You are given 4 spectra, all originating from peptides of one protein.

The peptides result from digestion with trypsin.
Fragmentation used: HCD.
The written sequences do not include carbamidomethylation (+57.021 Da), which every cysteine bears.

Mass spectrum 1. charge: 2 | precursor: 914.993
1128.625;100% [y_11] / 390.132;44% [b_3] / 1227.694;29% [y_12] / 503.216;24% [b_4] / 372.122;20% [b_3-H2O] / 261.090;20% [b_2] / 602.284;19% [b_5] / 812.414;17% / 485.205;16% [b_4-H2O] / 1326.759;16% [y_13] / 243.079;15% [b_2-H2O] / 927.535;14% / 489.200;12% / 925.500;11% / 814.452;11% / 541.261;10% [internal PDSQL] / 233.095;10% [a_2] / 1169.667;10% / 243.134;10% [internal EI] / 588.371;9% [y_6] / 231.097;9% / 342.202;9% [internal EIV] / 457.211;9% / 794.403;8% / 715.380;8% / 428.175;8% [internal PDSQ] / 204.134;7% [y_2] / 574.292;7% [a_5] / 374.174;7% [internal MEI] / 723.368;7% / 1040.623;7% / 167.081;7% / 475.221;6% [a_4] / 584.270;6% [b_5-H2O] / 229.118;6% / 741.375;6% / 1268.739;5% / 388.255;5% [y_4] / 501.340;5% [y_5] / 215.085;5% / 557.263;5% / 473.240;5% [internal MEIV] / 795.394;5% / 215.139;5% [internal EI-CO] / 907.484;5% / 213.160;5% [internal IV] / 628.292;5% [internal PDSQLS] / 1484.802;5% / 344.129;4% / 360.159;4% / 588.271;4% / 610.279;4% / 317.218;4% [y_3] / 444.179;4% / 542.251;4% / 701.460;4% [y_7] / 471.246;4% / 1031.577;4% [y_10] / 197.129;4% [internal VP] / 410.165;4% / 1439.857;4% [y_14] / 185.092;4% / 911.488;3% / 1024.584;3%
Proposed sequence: EMEIVVPDSQLSLAIGK, 99%

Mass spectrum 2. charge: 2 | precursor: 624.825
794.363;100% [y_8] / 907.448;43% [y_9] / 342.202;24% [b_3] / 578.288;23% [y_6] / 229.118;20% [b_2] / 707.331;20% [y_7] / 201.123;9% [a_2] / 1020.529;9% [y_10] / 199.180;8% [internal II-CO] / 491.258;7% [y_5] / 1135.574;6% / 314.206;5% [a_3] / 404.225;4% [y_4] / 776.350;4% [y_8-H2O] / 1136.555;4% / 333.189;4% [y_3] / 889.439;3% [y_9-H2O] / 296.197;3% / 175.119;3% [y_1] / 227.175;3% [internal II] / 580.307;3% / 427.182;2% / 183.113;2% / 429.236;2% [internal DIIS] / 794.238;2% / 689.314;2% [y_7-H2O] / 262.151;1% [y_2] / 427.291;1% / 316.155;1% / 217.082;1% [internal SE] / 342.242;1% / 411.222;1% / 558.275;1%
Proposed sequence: LDIISESSAASR, 99%

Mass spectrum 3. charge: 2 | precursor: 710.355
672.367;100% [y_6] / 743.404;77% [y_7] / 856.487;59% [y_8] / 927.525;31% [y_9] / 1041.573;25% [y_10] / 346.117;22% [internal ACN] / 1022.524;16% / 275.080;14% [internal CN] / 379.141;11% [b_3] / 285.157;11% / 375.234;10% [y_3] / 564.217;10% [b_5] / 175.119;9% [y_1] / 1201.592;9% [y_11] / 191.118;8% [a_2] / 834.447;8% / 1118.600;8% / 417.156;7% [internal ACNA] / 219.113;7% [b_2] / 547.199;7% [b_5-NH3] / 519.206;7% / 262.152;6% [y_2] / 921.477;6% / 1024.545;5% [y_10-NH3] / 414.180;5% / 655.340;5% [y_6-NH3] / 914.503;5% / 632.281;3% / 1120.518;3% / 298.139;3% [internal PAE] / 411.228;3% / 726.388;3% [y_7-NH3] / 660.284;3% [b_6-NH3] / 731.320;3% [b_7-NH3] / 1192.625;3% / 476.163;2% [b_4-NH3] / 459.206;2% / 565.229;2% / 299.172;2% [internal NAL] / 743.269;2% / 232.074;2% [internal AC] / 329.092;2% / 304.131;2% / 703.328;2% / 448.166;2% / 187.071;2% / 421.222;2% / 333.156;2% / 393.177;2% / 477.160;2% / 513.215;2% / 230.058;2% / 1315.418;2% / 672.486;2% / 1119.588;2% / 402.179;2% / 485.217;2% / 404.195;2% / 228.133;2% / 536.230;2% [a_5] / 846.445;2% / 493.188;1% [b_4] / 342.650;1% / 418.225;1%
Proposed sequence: FACNALAPAEISR, 99%
Further peaks fit a co-eluting peptide: INGITSPNAYTLR/2 at m/z 710.38, with 228.133: b_2 | 285.157: b_3 | 834.447: y_7 | 921.477: y_8 | 1022.524: y_9 | 1192.625: y_11

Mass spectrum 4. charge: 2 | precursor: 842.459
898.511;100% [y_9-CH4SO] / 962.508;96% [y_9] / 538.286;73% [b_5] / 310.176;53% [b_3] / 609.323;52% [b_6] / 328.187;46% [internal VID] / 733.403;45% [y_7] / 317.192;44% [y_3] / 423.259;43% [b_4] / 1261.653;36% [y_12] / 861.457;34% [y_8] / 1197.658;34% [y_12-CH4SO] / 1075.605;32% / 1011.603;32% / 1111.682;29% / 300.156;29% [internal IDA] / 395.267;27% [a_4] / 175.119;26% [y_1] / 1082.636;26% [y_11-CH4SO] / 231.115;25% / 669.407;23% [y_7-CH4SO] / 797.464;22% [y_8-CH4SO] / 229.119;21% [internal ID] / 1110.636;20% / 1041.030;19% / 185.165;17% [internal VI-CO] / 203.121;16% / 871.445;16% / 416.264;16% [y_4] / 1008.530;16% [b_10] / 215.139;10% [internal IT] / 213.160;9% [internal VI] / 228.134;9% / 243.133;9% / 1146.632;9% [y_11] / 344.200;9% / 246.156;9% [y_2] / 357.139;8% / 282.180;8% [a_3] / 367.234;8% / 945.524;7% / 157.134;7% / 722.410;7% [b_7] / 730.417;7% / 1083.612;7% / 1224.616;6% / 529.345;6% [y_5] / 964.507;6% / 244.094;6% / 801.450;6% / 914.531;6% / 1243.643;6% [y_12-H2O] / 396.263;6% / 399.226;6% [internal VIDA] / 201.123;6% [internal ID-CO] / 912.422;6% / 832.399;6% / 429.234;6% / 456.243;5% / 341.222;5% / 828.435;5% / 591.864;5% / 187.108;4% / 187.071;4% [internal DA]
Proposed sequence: [Gln->pyro-Glu]-QVVIDAITQGM[Oxidation]LVAAR, 99%

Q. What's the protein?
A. Transcription termination/antitermination protein NusA (nusA, A0A150WBV4, Bdellovibrio bacteriovorus).

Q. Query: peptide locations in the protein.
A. QVVIDAITQGMLVAAR (25-40), FACNALAPAEISR (288-300), EMEIVVPDSQLSLAIGK (309-325), LDIISESSAASR (341-352).

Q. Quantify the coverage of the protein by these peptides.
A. 58 of 465 amino acid residues (12%).